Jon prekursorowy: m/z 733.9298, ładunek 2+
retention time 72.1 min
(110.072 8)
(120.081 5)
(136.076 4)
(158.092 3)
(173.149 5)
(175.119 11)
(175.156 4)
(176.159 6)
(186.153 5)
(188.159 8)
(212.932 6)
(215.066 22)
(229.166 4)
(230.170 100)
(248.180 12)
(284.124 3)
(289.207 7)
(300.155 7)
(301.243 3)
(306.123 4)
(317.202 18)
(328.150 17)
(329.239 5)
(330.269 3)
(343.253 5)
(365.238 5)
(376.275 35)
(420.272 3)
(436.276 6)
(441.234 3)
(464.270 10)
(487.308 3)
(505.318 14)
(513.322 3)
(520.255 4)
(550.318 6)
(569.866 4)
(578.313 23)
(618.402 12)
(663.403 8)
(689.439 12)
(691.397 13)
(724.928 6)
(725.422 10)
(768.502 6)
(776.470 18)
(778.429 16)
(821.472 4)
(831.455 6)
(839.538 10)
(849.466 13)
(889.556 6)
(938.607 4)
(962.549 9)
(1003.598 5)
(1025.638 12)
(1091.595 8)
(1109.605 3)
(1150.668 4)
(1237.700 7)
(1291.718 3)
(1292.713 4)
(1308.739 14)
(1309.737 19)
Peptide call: (+229.16)-SFNLSALEK(+229.16)
Conf.: 99%
Mods: a TMT 6/10/11-plex tag on the N-terminus and a TMT 6/10/11-plex tag on K9 | Calculated monoisotopic mass: 1465.8546 Da | Explained intensity: 60% | Bonds covered: 8 of 8 | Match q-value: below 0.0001 | Protein match: Acylamino-acid-releasing enzyme (APEH, A0A9L0T0T0) | Protein positions: 157-165 | Residues the ladder does not order: none
Assignments: tag ion (230.17) | y1 (376.28) | b3 (578.31) | b1 (317.20) | y5 (776.47) | b5 (778.43) | y2 (505.32) | b6 (849.47) | b4 (691.40) | y3 (618.40) | y4 (689.44) | b2 (464.27) | prec-NH3++ (725.42) | b7 (962.55) | a4 (663.40) | b8 (1091.60) | a1 (289.21) | y6 (889.56) | a2 (436.28) | prec-H2O++ (724.93) | a3 (550.32) | b6-H2O (831.46) | immonium F (120.08) | y7 (1003.60) | y8 (1150.67) | a6 (821.47) | y2-H2O (487.31)

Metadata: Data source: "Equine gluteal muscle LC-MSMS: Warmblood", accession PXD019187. Species of origin: Equus caballus. Sample conditions: strain: Warmblood; material: gluteus medius muscle; mixed groups: myofibrillar myopathy and control horses in one TMT10 set; extract: RIPA buffer protein extract, tryptic peptides. The peptides come from proteins digested with trypsin. The instrument in this experiment was Q Exactive HF.